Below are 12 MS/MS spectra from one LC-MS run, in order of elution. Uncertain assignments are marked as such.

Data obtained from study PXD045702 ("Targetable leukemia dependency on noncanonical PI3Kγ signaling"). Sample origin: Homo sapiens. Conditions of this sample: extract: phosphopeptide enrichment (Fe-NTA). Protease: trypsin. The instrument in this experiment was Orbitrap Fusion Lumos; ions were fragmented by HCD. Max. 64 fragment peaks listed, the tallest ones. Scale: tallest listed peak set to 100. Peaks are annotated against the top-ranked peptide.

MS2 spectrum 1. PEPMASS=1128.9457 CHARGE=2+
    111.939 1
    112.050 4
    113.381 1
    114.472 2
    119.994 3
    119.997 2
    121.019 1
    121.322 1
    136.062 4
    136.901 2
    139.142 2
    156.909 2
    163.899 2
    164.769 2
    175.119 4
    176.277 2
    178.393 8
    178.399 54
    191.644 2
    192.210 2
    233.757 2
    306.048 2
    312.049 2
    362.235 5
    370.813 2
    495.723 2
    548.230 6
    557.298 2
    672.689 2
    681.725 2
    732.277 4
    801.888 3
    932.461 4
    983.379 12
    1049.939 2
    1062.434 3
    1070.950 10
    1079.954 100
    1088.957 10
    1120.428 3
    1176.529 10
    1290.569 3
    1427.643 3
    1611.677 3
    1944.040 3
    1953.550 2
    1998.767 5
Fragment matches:
- 175.119: y1+ +R
- 548.230: y4+ +EED
- 362.235: b1+ +[TMTpro]-G
- 932.461: b6+
- 1176.529: b8+ +ED
- 1290.569: b9+ +N
- 1427.643: b10+ +H
- 732.277: y6-H3PO4+
- 983.379: y8-H3PO4+
- 1611.677: b12-H3PO4+
- 1079.954: parent-H3PO4++
- 1120.428: parent-NH3++
Possible identities:
1. [TMTpro]-GPSQEEEDNHS[Phospho]DEEDR, 0.90

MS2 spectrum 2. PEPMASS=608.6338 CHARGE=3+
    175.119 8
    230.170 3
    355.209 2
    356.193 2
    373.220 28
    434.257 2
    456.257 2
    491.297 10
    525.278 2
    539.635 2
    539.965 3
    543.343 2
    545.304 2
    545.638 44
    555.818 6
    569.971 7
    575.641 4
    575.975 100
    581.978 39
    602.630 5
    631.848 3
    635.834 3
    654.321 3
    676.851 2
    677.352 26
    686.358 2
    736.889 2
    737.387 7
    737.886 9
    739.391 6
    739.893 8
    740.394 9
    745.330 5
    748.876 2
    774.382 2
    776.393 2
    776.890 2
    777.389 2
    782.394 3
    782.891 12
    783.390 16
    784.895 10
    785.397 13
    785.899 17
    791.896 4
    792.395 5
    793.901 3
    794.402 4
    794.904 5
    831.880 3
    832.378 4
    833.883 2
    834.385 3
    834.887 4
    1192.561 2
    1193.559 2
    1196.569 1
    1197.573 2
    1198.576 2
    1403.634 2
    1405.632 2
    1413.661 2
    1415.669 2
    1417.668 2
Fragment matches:
- 175.119: y1+ +R
- 373.220: y3+ +PT
- 434.257: b1+ +[TMTpro]-E
- 491.297: b3++ +K[TMTpro]D
- 555.818: b4++ +E
- 635.834: b5++ +C[Carbamidomethyl]
- 355.209: y3-H2O+
- 356.193: y3-NH3+
- 456.257: y4-H3PO4+
- 745.330: y6-H3PO4+
- 677.352: b6-H3PO4++
- 575.975: parent-H3PO4+++
- 602.630: parent-H2O+++
Possible identities:
1. [TMTpro]-EK[TMTpro]DEC[Carbamidomethyl]T[Phospho]PTR, 0.99

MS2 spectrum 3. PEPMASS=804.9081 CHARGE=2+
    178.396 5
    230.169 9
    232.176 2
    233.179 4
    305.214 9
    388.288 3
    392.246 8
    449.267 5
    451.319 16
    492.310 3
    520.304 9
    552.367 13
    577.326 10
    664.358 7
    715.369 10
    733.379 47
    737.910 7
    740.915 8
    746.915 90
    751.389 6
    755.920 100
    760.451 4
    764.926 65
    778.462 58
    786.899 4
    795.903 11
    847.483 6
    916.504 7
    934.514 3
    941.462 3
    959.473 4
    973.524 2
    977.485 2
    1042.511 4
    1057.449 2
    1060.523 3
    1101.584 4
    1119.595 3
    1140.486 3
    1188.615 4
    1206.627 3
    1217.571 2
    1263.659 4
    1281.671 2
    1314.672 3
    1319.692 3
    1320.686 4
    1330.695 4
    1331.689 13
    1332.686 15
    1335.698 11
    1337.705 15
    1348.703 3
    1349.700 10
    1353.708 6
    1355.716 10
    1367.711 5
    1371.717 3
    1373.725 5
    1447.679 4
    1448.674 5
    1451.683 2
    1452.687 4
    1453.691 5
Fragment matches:
- 451.319: y1+ +K[TMTpro]
- 552.367: y2+ +T
- 778.462: y4+ +PE
- 1217.571: y9+
- 392.246: b1+ +[TMTpro]-S
- 449.267: b2+ +G
- 520.304: b3+ +A
- 577.326: b4+ +G
- 664.358: b5+ +S
- 1057.449: b8+ +S[Phospho]PE
- 760.451: y4-H2O+
- 847.483: y5-H3PO4+
- 934.514: y6-H3PO4+
- 1119.595: y9-H3PO4+
- 733.379: b6-H3PO4+
- 959.473: b8-H3PO4+
- 1060.523: b9-H3PO4+
- 1140.486: b9-H2O+
- 492.310: a3+
- 755.920: parent-H3PO4++
- 795.903: parent-H2O++
- 305.214: intact tag
Possible identities:
1. [TMTpro]-SGAGSS[Phospho]PETK[TMTpro], 0.99

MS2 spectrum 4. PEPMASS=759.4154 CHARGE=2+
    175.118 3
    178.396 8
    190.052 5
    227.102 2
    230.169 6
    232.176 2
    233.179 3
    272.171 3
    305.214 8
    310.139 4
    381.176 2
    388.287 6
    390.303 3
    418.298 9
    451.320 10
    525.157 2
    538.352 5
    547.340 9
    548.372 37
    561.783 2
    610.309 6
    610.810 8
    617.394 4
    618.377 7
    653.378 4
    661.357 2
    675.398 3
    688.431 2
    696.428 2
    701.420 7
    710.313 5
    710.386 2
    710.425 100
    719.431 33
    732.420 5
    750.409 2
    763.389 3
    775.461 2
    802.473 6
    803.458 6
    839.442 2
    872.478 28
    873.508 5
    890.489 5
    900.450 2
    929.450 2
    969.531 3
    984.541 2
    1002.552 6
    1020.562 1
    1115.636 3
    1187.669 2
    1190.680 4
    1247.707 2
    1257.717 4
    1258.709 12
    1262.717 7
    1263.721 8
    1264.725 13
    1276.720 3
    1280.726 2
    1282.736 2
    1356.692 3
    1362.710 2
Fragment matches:
- 451.320: y1+ +K[TMTpro]
- 548.372: y2+ +P
- 900.450: y6+
- 418.298: b1+ +[TMTpro]-L
- 547.340: b2+ +E
- 618.377: b3+ +A
- 675.398: b4+ +G
- 732.420: b5+ +G
- 803.458: b6+ +A
- 617.394: y3-H3PO4+
- 688.431: y4-H3PO4+
- 802.473: y6-H3PO4+
- 873.508: y7-H3PO4+
- 1002.552: y8-H3PO4+
- 872.478: b7-H3PO4+
- 969.531: b8-H3PO4+
- 390.303: a1+
- 775.461: a6+
- 710.425: parent-H3PO4++
- 750.409: parent-H2O++
- 305.214: intact tag
Possible identities:
1. [TMTpro]-LEAGGAS[Phospho]PK[TMTpro], 0.99

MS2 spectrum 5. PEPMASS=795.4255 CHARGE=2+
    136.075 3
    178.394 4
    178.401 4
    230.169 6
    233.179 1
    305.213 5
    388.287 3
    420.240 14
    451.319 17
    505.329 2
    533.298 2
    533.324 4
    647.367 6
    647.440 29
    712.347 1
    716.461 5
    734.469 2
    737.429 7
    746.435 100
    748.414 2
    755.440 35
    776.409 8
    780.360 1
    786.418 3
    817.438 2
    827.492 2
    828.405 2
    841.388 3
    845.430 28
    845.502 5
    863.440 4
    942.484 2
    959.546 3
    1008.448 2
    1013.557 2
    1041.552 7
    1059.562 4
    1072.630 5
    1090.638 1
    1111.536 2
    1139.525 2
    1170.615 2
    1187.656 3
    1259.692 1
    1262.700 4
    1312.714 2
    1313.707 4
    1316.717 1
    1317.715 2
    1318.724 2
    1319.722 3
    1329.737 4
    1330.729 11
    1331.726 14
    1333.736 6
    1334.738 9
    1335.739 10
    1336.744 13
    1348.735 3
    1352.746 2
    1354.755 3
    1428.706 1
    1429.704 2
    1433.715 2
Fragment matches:
- 451.319: y1+ +K[TMTpro]
- 647.440: y3+ +PV
- 1170.615: y7+
- 420.240: b1+ +[TMTpro]-D
- 533.324: b2+ +L
- 647.367: b3+ +N
- 776.409: b4+ +E
- 1139.525: b7+ +S[Phospho]PV
- 716.461: y4-H3PO4+
- 845.502: y5-H3PO4+
- 959.546: y6-H3PO4+
- 1072.630: y7-H3PO4+
- 845.430: b5-H3PO4+
- 942.484: b6-H3PO4+
- 1041.552: b7-H3PO4+
- 505.329: a2+
- 748.414: a4+
- 1111.536: a7+
- 746.435: parent-H3PO4++
- 786.418: parent-H2O++
- 305.213: intact tag
Possible identities:
1. [TMTpro]-DLNES[Phospho]PVK[TMTpro], 0.99

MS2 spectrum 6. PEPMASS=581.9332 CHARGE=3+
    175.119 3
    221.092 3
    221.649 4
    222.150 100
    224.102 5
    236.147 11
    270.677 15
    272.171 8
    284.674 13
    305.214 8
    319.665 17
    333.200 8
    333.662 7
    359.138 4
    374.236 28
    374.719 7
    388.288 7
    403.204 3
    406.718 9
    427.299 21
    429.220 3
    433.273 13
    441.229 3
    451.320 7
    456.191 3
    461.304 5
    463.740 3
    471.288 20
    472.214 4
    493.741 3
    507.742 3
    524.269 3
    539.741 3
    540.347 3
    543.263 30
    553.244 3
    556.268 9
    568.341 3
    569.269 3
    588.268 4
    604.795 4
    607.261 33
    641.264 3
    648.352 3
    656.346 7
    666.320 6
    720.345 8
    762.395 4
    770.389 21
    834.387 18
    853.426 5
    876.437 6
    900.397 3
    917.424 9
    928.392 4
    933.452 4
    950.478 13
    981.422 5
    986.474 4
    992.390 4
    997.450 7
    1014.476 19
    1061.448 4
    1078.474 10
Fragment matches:
- 175.119: y1+ +R
- 403.204: y3+ +NN
- 607.261: y5+ +GM[Oxidation]
- 720.345: y6+ +L
- 834.387: y7+ +N
- 981.422: y8+ +M[Oxidation]
- 1078.474: y9+ +P
- 539.741: y9++
- 588.268: y10++ +P
- 472.214: b1+ +[TMTpro]-S[Phospho]
- 569.269: b2+ +P
- 666.320: b3+ +P
- 543.263: y5-CH4SO+
- 656.346: y6-CH4SO+
- 770.389: y7-CH4SO+
- 917.424: y8-CH4SO+
- 1014.476: y9-CH4SO+
- 1061.448: y9-NH3+
- 507.742: y9-CH4SO++
- 556.268: y10-CH4SO++
- 471.288: b2-H3PO4+
- 568.341: b3-H3PO4+
- 359.138: internal PM[Oxidation]N
- 456.191: internal PPM[Oxidation]N
- 553.244: internal PPPM[Oxidation]N
- 305.214: intact tag
Possible identities:
1. [TMTpro]-S[Phospho]PPPM[Oxidation]NLGM[Oxidation]NNR, 0.99

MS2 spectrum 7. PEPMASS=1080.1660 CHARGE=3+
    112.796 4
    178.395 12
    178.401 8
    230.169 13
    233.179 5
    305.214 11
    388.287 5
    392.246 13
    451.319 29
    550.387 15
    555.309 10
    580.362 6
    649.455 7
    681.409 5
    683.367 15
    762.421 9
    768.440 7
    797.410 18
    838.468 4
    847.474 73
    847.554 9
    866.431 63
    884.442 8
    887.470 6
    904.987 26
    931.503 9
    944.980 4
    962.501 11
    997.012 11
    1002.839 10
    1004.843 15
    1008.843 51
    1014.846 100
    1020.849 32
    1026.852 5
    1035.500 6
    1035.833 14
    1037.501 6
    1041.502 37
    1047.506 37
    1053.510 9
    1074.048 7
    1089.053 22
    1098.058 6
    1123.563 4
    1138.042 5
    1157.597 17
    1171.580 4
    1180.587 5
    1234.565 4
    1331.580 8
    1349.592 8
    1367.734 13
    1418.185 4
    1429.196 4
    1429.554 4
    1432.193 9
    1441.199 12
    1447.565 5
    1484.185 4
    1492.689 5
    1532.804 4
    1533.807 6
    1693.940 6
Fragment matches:
- 451.319: y1+ +K[TMTpro]
- 580.362: y2+ +E
- 681.409: y3+ +T
- 768.440: y4+ +S
- 931.503: y5+ +Y
- 1157.597: y7+ +PE
- 1367.734: y9+ +PL
- 762.421: y10++ +R
- 1693.940: y12+ +GI
- 847.474: y12++
- 904.987: y13++ +D
- 962.501: y14++ +D
- 1138.042: y17++ +PSS[Phospho]
- 392.246: b1+ +[TMTpro]-S
- 555.309: b2+ +Y
- 683.367: b3+ +Q
- 797.410: b4+ +N
- 838.468: y12-H2O++
- 997.012: y15-H3PO4++
- 1089.053: y17-H3PO4++
- 866.431: b5-H3PO4+
- 1447.565: b10-H3PO4+
- 1047.506: parent-H3PO4+++
- 305.214: intact tag
Possible identities:
1. [TMTpro]-SYQNS[Phospho]PSS[Phospho]DDGIRPLPEYSTEK[TMTpro], 0.85
2. [TMTpro]-SYQNS[Phospho]PS[Phospho]SDDGIRPLPEYSTEK[TMTpro], 0.10

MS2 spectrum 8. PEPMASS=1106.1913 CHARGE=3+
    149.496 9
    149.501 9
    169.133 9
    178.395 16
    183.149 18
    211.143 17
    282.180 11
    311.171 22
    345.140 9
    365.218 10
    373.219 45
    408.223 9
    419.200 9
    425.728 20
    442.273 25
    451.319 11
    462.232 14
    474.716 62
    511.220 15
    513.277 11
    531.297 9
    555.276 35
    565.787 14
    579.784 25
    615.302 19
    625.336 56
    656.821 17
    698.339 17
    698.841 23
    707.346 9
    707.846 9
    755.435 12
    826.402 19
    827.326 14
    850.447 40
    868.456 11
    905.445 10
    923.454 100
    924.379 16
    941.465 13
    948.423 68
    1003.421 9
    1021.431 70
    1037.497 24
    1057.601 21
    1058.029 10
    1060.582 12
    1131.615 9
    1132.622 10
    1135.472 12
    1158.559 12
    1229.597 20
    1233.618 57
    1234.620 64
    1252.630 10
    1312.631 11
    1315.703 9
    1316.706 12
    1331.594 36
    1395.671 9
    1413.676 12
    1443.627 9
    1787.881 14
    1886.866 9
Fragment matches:
- 373.219: y3+ +PTR
- 827.326: y7+
- 924.379: y8+ +P
- 1021.431: y9+ +P
- 511.220: y9++
- 1135.472: y10+ +N
- 1331.594: y12+ +PV
- 442.273: b1+ +[TMTpro]-H
- 948.423: b6+
- 474.716: b6++
- 1158.559: b8+ +PL
- 579.784: b8++
- 1229.597: b9+ +A
- 615.302: b9++
- 513.277: y5-H3PO4+
- 826.402: y8-H3PO4+
- 923.454: y9-H3PO4+
- 1003.421: y9-H2O+
- 462.232: y9-H3PO4++
- 1037.497: y10-H3PO4+
- 1233.618: y12-H3PO4+
- 1787.881: y17-H3PO4+
- 625.336: b4-H3PO4+
- 850.447: b6-H3PO4+
- 425.728: b6-H3PO4++
- 1060.582: b8-H3PO4+
- 1131.615: b9-H3PO4+
- 1312.631: b10-H2O+
- 656.821: b10-H2O++
- 1413.676: b11-H2O+
- 707.346: b11-H2O++
- 183.149: internal PL-CO
- 211.143: internal PL
- 282.180: internal PLA
- 311.171: internal PVN
- 345.140: internal SQE
- 408.223: internal PVNP
- 555.276: internal PLSQE
- 707.846: b11-H2O++ isotope
- 1132.622: b9-H3PO4+ isotope
- 1234.620: y12-H3PO4+ isotope
Possible identities:
1. [TMTpro]-HGGS[Phospho]PQPLATTPLSQEPVNPPSEAS[Phospho]PTR, 0.90

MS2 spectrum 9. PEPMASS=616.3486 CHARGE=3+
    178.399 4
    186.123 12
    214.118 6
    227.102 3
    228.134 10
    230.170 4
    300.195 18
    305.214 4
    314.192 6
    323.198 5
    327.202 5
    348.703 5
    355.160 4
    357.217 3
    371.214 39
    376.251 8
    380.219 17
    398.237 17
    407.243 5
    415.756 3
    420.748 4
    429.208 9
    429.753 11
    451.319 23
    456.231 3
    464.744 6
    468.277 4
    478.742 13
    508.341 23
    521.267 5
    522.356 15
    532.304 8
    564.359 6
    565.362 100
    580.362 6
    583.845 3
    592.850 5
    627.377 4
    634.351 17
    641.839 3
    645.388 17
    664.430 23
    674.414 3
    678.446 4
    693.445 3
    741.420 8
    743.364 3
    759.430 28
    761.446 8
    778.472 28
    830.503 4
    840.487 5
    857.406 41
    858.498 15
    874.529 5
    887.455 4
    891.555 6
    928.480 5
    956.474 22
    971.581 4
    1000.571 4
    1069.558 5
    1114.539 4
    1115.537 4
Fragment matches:
- 451.319: y1+ +K[TMTpro]
- 508.341: y2+ +G
- 565.362: y3+ +G
- 664.430: y4+ +V
- 778.472: y5+ +N
- 891.555: y6+ +L
- 376.251: b1+ +[TMTpro]-A
- 743.364: b4+ +SS[Phospho]L
- 857.406: b5+ +N
- 956.474: b6+ +V
- 1069.558: b7+ +L
- 761.446: y5-NH3+
- 874.529: y6-NH3+
- 532.304: b3-H3PO4+
- 645.388: b4-H3PO4+
- 759.430: b5-H3PO4+
- 858.498: b6-H3PO4+
- 971.581: b7-H3PO4+
- 928.480: a6+
- 186.123: internal NV-CO
- 214.118: internal NV
- 228.134: internal LN
- 327.202: internal LNV
- 305.214: intact tag
Possible identities:
1. [TMTpro]-ASS[Phospho]LNVLNVGGK[TMTpro], 0.60
2. [TMTpro]-AS[Phospho]SLNVLNVGGK[TMTpro], 0.40

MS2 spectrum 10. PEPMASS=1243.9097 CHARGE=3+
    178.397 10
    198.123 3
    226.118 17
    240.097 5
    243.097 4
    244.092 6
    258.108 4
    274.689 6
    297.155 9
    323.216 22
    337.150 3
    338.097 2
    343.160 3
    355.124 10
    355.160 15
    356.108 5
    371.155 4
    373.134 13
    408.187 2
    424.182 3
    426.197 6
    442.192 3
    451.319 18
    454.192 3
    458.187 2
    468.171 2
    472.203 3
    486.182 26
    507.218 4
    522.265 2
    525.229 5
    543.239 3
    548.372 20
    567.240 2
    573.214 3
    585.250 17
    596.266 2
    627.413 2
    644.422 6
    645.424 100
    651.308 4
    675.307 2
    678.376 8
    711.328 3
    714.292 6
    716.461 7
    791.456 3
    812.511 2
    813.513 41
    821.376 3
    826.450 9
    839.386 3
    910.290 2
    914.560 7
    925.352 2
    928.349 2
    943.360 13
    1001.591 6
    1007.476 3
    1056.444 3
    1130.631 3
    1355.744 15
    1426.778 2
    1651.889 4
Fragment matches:
- 451.319: y1+ +K[TMTpro]
- 548.372: y2+ +P
- 274.689: y2++
- 645.424: y3+ +P
- 323.216: y3++
- 716.461: y4+ +A
- 813.513: y5+ +P
- 914.560: y6+ +T
- 1001.591: y7+ +S
- 1130.631: y8+ +E
- 1355.744: y10+ +PQ
- 678.376: y10++
- 1426.778: y11+ +A
- 1651.889: y13+ +PQ
- 826.450: y13++
- 243.097: b2+ +[Acetyl]-AE
- 371.155: b3+ +Q
- 486.182: b4+ +D
- 585.250: b5+ +V
- 714.292: b6+ +E
- 943.360: b8+ +ND
- 1056.444: b9+ +L
- 627.413: y3-H2O+
- 468.171: b4-H2O+
- 567.240: b5-H2O+
- 925.352: b8-H2O+
- 343.160: a3+
- 458.187: a4+
- 198.123: internal PQ-CO
- 226.118: internal PQ
- 240.097: internal EQ-H2O
- 244.092: internal QD
- 258.108: internal EQ
- 297.155: internal PQA
- 337.150: internal EPQ-H2O
- 355.124: internal EQD-H2O
- 355.160: internal EPQ
- 373.134: internal EQD
- 426.197: internal EPQA
- 442.192: internal PQES
- 472.203: internal EQDV
- 522.265: internal PQAPQ
- 543.239: internal PQEST
- 651.308: internal PQAPQE
Possible identities:
1. [Acetyl]-AEQDVENDLLDYDEEEEPQAPQESTPAPPK[TMTpro], 0.99

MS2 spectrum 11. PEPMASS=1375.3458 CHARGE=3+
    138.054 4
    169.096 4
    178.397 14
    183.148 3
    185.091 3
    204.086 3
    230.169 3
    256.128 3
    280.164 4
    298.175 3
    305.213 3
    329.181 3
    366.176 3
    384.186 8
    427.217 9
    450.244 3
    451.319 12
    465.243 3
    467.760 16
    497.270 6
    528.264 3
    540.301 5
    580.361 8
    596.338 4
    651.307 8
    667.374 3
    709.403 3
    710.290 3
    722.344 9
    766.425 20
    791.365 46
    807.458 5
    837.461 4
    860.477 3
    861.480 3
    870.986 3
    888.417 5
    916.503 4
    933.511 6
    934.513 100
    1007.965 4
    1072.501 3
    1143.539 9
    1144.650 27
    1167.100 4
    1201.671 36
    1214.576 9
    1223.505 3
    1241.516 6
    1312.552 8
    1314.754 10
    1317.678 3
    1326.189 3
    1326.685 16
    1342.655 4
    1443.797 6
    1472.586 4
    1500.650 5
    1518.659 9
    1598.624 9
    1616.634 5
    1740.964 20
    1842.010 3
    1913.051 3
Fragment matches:
- 451.319: y1+ +K[TMTpro]
- 580.361: y2+ +E
- 709.403: y3+ +E
- 766.425: y4+ +G
- 837.461: y5+ +A
- 934.513: y6+ +P
- 467.760: y6++
- 1144.650: y8+ +PI
- 1201.671: y9+ +G
- 1314.754: y10+ +L
- 1443.797: y11+ +E
- 1740.964: y14+ +PSL
- 870.986: y14++
- 1842.010: y15+ +T
- 1913.051: y16+ +A
- 465.243: b1+ +[TMTpro]-C[Carbamidomethyl]
- 651.307: b3+ +GE
- 722.344: b4+ +A
- 1241.516: b9+
- 1312.552: b10+ +A
- 1472.586: b11+ +C[Carbamidomethyl]
- 1616.634: b13+ +GS
- 916.503: y6-H2O+
- 791.365: b5-H3PO4+
- 888.417: b6-H3PO4+
- 1072.501: b8-H3PO4+
- 1143.539: b9-H3PO4+
- 1223.505: b9-H2O+
- 1214.576: b10-H3PO4+
- 1518.659: b13-H3PO4+
- 1598.624: b13-H2O+
- 169.096: internal PA
- 185.091: internal PS
- 256.128: internal PSA
- 280.164: internal PSL-H2O
- 298.175: internal PSL
- 329.181: internal SQL
- 384.186: internal PASQ
- 427.217: internal PSLE
- 497.270: internal PASQL
- 540.301: internal PSLEL
- 596.338: internal PASQLV
- 305.213: intact tag
Possible identities:
1. [TMTpro]-C[Carbamidomethyl]GEAS[Phospho]PPSAAC[Carbamidomethyl]GSPASQLVATPSLELGPIPAGEEK[TMTpro], 0.98

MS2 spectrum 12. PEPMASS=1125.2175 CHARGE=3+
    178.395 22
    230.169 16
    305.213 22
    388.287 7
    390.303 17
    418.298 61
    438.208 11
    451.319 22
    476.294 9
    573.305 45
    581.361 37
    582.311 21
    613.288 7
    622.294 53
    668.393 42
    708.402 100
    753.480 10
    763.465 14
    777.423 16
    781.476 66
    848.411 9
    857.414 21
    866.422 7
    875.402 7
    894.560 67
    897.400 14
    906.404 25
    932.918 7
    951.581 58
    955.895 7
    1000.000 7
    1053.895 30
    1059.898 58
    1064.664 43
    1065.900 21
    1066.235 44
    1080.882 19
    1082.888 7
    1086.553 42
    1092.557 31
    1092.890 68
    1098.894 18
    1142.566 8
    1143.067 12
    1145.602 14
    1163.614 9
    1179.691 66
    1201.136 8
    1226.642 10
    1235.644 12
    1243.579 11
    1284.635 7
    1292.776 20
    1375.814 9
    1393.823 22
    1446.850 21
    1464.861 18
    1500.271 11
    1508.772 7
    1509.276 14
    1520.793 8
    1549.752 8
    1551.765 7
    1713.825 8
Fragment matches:
- 451.319: y1+ +K[TMTpro]
- 708.402: y3+ +PC[Carbamidomethyl]
- 875.402: y4+ +S[Phospho]
- 438.208: y4++
- 1243.579: y7+ +PRD
- 622.294: y7++
- 418.298: b1+ +[TMTpro]-L
- 581.361: b2+ +Y
- 668.393: b3+ +S
- 781.476: b4+ +L
- 894.560: b5+ +L
- 951.581: b6+ +G
- 1064.664: b7+ +I
- 1179.691: b8+ +D
- 1292.776: b9+ +L
- 1393.823: b10+ +T
- 1464.861: b11+ +A
- 777.423: y4-H3PO4+
- 1145.602: y7-H3PO4+
- 573.305: y7-H3PO4++
- 613.288: y7-H2O++
- 906.404: y13-H3PO4++
- 763.465: b4-H2O+
- 1375.814: b10-H2O+
- 1446.850: b11-H2O+
- 1201.136: b20-H3PO4++
- 1284.635: b21-H3PO4++
- 390.303: a1+
- 753.480: a4+
- 1092.557: parent-H3PO4+++
- 305.213: intact tag
- 1092.890: parent-H3PO4+++ isotope
Possible identities:
1. [TMTpro]-LYSLLGIDLTAPSNNSS[Phospho]PRDS[Phospho]PC[Carbamidomethyl]K[TMTpro], 0.98